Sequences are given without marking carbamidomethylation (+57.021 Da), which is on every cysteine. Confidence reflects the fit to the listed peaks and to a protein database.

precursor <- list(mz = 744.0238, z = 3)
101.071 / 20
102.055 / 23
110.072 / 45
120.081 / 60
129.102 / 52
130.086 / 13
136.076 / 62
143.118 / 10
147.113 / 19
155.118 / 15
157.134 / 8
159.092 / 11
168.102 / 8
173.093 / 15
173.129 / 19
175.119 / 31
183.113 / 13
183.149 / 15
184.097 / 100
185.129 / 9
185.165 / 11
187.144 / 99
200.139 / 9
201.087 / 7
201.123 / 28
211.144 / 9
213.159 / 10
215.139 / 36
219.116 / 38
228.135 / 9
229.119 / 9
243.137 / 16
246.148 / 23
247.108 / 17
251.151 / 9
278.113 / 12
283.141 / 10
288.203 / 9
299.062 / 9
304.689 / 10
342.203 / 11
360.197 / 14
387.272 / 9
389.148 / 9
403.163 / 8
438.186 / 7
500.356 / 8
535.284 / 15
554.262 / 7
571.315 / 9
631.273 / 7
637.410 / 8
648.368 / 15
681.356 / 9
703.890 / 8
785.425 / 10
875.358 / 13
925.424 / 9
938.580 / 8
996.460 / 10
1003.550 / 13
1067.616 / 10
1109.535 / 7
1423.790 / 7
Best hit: K(+100.02)CLELFTELAEDKENYK (confidence 90%)
Modifications: succinylation on K1
Calculated monoisotopic mass: 2229.0511 Da
Share of listed intensity explained: 27%
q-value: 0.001
Protein's organism: Mus musculus
Neutral mass: 2229.050 Da
Residues the ladder does not order: K1-C2, L3-E4, L5-E8, E11-D12, K13-Y16
Peak labels: 102.06 -> E immonium | 120.08 -> F immonium | 129.10 -> y1-H2O | 130.09 -> y1-NH3 | 136.08 -> Y immonium | 147.11 -> y1 | 201.12 -> a1 | 389.15 -> b2 | 403.16 -> CLE internal | 631.27 -> b4 | 681.36 -> y5 | 925.42 -> y7 | 996.46 -> y8 | 1109.54 -> y9

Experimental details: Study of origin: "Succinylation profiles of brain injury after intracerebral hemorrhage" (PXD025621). The sample was obtained from Mus musculus. Conditions of this sample: strain: C57BL/6; material: brain tissue; treatment: sham (saline injection); time: 3 days after surgery; extract: succinyllysine-enriched peptides. For digestion, trypsin was used. Acquisition details: instrument Q Exactive HF, fragmentation HCD.